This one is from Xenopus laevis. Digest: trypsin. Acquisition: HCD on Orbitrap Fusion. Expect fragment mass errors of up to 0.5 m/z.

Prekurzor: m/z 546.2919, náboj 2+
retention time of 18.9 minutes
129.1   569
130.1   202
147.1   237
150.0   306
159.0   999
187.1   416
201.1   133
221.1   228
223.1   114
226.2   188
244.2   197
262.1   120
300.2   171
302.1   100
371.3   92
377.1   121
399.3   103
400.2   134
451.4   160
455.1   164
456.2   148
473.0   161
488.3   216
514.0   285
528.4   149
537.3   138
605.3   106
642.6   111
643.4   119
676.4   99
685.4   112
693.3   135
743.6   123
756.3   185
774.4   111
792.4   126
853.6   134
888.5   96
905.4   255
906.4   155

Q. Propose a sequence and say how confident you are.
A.
#1 SVLVKDTQAM [almost certain]

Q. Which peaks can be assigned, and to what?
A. 150.0 (y1) | 221.1 (y2) | 693.3 (y6) | 792.4 (y7) | 905.4 (y8) | 187.1 (b2) | 300.2 (b3) | 399.3 (b4) | 774.4 (y7-H2O) | 888.5 (y8-NH3) | 159.0 (a2) | 371.3 (a4) | 537.3 (precursor-H2O^2) | 906.4 (y8 13C)

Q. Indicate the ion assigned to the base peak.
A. Identity of m/z 159.0: a2 - the first 2 residues (SV), charge 1+, minus CO.

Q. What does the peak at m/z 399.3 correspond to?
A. m/z 399.3: b4, the first 4 residues (SVLV), charge 1+.

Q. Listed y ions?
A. y1, y2, y6, y7 and y8.

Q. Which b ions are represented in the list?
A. b2, b3 and b4.